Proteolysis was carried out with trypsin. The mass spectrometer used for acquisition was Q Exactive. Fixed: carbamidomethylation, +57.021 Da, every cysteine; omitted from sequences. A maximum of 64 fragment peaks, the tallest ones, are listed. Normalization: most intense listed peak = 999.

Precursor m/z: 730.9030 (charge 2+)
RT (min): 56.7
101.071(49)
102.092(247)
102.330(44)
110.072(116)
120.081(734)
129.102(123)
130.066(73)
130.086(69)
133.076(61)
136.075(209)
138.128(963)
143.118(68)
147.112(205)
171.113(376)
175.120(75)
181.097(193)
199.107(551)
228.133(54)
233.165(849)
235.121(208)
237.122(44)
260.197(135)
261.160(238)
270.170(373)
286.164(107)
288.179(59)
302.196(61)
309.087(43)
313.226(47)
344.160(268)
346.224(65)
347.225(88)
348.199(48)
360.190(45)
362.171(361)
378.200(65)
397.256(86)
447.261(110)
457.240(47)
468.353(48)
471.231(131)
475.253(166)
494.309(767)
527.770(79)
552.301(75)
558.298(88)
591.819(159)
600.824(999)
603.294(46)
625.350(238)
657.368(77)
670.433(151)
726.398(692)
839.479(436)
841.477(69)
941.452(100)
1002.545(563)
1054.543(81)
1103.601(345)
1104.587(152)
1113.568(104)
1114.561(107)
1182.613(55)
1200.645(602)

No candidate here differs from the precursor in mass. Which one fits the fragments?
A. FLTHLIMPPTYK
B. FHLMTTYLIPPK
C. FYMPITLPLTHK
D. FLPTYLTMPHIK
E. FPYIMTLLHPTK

Answer: D
b and y ions with a match: 5 for A, 2 for B, 2 for C, 14 for D and 2 for E.

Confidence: high
Ion assignments:
600.824,y10^2
233.165,a2
494.309,y4
120.081,immonium F
726.398,y6
1200.645,y10
1002.545,y8
199.107,internal PT
839.479,y7
171.113,internal PT-CO
362.171,internal PTY
1103.601,y9
344.160,internal PTY-H2O
261.160,b2
625.350,y5
136.075,immonium Y
147.112,y1
181.097,internal PT-H2O
475.253,internal LPTY
591.819,y10-H2O^2
260.197,y2
129.102,y1-H2O
110.072,immonium H
397.256,y3
657.368,y11^2
552.301,y9^2
130.086,y1-NH3
378.200,internal TYL
360.190,internal TYL-H2O